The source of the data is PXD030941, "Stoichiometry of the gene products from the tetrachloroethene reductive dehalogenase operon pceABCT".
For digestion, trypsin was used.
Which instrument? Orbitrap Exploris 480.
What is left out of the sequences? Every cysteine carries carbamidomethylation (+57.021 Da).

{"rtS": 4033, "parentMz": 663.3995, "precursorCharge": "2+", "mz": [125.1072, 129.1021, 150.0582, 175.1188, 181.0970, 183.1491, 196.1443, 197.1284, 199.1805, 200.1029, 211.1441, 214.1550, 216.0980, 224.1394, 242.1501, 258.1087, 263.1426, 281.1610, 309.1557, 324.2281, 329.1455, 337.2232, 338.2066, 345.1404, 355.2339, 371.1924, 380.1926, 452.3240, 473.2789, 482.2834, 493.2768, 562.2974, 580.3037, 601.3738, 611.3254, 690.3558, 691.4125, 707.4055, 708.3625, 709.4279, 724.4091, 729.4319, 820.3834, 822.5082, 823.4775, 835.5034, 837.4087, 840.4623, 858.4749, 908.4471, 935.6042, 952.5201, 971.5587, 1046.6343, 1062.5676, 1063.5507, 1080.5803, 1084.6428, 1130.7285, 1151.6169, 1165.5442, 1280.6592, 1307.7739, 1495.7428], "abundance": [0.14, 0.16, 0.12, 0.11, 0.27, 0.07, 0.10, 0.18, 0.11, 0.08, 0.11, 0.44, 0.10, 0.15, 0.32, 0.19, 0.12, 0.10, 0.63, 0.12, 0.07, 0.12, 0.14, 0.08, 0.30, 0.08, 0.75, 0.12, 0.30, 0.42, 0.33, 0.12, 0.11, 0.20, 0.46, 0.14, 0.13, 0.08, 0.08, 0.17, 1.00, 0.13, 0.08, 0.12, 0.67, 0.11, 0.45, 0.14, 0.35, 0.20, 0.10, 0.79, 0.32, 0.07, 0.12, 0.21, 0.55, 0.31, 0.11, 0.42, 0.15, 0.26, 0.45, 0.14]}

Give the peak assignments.
150.0582 [y1+] | 263.1426 [y2+] | 473.2789 [y4+] | 601.3738 [y5+] | 729.4319 [y6+] | 858.4749 [y7+] | 971.5587 [y8+] | 1084.6428 [y9+] | 242.1501 [b2+] | 355.2339 [b3+] | 840.4623 [y7-H2O+] | 224.1394 [b2-H2O+] | 337.2232 [b3-H2O+] | 338.2066 [b3-NH3+] | 707.4055 [b6-H2O+] | 835.5034 [b7-H2O+] | 214.1550 [a2+] | 324.2281 [internal PLL] | 371.1924 [internal IEQ] | 452.3240 [internal KPLL]

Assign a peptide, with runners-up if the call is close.
QLLIEQKPLLM
Estimated probability: 0.99
Also possible: n/a

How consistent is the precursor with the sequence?
Taking 663.3967 as the calculated m/z, the error equals +4.2 ppm.